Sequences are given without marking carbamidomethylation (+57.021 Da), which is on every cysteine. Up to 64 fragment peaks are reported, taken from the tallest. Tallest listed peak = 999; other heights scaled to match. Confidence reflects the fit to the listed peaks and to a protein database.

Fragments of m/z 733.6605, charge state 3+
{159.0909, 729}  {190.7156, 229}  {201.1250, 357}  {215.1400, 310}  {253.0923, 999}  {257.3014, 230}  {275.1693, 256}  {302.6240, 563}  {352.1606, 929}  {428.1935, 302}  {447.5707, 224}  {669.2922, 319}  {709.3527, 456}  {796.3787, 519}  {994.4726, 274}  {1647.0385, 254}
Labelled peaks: 275.17 y2+, 709.35 y6+, 796.38 y7+, 253.09 b2+, 352.16 b3+, 669.29 b6+, 428.19 b7++, 159.09 imm. W
Putative peptide: DHVPGYWCLM(ox)QSYEAAQK
Confidence in the match: very likely
Mods: oxidation on M10
Formula: C97H139N25O30S2
Precursor error: +1.6 ppm
Backbone bonds with an ion: 7 of 17
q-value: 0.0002
From protein: Isochorismatase-like domain-containing protein (ASPBRDRAFT_66469, A0A1L9UFA3)
Protein positions: 189-206

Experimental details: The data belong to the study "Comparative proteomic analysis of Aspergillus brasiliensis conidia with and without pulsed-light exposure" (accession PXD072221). Sample from Aspergillus brasiliensis CBS 101740. Recorded for this sample: strain: CBS 101740; material: conidia; treatment: pulsed light; dose: 1.24 J/cm2. Proteins were proteolysed with trypsin. Acquired on Q Exactive HF.